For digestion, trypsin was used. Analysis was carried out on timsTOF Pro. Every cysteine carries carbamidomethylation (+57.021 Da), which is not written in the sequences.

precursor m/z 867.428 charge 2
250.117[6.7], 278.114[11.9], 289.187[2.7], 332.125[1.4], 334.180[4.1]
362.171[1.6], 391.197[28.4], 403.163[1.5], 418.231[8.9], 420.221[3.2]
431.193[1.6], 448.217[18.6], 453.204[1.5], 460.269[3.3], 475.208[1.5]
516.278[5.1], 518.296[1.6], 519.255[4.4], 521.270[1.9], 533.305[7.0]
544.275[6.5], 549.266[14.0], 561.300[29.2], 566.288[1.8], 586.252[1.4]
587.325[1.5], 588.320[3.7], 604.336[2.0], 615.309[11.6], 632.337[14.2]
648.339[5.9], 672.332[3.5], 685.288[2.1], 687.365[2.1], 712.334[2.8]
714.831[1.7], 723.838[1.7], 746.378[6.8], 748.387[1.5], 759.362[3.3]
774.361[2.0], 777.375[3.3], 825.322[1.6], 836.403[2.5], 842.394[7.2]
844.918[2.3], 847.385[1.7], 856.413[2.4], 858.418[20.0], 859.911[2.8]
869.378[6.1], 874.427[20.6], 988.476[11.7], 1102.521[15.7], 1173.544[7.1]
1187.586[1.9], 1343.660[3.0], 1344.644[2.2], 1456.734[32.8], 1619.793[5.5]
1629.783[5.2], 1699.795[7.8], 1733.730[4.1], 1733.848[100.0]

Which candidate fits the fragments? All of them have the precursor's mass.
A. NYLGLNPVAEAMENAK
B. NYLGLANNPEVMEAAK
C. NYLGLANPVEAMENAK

Which one? B, NYLGLANNPEVMEAAK. b and y ions matched: 9 for A, 19 for B and 13 for C.

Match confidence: 99%
Ion assignments: 289.187 is y3 | 418.231 is y4 | 549.266 is y5 | 648.339 is y6 | 777.375 is y7 | 874.427 is y8 | 988.476 is y9 | 1102.521 is y10 | 1173.544 is y11 | 1343.660 is y13 | 672.332 is y13(2+) | 1456.734 is y14 | 1619.793 is y15 | 278.114 is b2 | 391.197 is b3 | 448.217 is b4 | 561.300 is b5 | 632.337 is b6 | 746.378 is b7 | 759.362 is y7-18 | 856.413 is y8-18 | 431.193 is b4-17 | 544.275 is b5-17 | 615.309 is b6-17 | 250.117 is a2 | 420.221 is a4 | 533.305 is a5 | 858.418 is precursor-18(2+) | 1733.848 is precursor | 332.125 is int. MEA | 403.163 is int. MEAA | 586.252 is int. PEVME